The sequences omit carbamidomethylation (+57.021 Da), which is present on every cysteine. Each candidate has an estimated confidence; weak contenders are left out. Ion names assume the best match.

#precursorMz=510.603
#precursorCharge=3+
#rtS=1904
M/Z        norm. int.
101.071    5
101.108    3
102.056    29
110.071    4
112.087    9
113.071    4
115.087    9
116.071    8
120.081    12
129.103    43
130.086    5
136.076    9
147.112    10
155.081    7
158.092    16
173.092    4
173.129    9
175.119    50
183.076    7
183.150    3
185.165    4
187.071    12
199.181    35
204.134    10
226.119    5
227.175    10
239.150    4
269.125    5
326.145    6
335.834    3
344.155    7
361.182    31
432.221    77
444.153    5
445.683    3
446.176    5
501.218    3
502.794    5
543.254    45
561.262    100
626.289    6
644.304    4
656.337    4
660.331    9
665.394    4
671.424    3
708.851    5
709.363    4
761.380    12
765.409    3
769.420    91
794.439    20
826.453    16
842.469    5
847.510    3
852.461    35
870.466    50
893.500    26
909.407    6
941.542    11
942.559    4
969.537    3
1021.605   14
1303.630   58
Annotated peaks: 175.119 is y1+ | 361.182 is y3+ | 432.221 is y4+ | 561.262 is y5+ | 660.331 is y6+ | 761.380 is y7+ | 1303.630 is y12+ | 708.851 is y13++ | 227.175 is b2+ | 769.420 is b7+ | 870.466 is b8+ | 969.537 is b9+ | 158.092 is y1-NH3+ | 344.155 is y3-NH3+ | 543.254 is y5-H2O+ | 852.461 is b8-H2O+ | 199.181 is a2+ | 842.469 is a8+ | 941.542 is a9+ | 187.071 is internal GE | 102.056 is immonium E | 112.087 is immonium R-NH3
Suggested sequence: LLVRDGDTVEAGER
How sure: very strong
Runners-up: none
PTMs: none | Elemental formula: C63H108N20O24 | Calculated monoisotopic mass: 1528.7845 Da | Neutral mass: 1528.787 Da

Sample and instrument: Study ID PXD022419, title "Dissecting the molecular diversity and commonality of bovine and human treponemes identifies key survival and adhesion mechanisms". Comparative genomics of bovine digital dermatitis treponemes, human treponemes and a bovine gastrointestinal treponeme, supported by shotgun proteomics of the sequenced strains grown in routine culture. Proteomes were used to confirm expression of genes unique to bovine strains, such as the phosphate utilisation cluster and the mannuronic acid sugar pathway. Recorded for this sample: material: cell pellet. Digestion was done with trypsin. The peptides were measured on Q Exactive.